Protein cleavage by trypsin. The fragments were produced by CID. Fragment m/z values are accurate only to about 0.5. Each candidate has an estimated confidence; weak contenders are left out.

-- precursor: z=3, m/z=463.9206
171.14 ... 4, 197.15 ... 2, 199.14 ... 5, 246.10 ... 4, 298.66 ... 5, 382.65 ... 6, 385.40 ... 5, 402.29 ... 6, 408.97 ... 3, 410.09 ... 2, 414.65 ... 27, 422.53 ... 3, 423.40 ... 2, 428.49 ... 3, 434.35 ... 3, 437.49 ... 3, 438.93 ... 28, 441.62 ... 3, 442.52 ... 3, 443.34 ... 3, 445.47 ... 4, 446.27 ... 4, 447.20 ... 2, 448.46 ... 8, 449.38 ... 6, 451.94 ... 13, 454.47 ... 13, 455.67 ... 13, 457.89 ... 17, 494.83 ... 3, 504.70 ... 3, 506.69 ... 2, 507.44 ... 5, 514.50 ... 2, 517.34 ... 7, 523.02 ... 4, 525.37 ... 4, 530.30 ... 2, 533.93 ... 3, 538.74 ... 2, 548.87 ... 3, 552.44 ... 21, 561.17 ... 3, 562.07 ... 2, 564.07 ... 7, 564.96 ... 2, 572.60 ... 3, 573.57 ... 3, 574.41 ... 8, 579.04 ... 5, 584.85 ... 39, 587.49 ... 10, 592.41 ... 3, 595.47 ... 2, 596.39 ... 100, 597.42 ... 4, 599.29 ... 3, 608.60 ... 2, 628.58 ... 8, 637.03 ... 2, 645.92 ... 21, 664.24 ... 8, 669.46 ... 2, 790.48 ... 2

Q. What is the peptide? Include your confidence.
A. VVDKINFGDGVAR (99%)

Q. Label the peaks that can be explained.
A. y4 at 402.29, y5 at 517.34, y6 at 574.41, y11++ at 596.39, y12++ at 645.92, b2 at 199.14, b6 at 669.46, y11-H2O++ at 587.49, precursor-H2O+++ at 457.89